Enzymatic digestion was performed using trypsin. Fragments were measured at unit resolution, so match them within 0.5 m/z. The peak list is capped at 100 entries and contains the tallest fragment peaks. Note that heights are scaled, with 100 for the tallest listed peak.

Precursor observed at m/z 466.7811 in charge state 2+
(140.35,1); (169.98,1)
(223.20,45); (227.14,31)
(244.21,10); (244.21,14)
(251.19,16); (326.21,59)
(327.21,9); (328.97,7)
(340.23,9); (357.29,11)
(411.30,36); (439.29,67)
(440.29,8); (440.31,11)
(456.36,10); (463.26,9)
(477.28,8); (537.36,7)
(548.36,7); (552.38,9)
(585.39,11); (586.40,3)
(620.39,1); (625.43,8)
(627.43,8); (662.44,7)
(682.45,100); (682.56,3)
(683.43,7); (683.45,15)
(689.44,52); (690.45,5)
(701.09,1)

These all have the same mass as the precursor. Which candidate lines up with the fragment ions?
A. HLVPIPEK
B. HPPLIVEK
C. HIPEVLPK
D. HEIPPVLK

HIPEVLPK, listed as C. b and y ions that find a matching peak: 3 for A, 3 for B, 8 for C and 2 for D.

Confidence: 0.99
Peak annotations:
223.20 a2
227.14 y2-NH3
244.21 y2
251.19 b2
340.23 y3-NH3
357.29 y3
439.29 y4-NH3
440.29 y4-NH3 isotope
456.36 y4
477.28 b4
548.36 a5
585.39 y5
586.40 y5 isotope
682.45 y6
689.44 b6
690.45 b6 isotope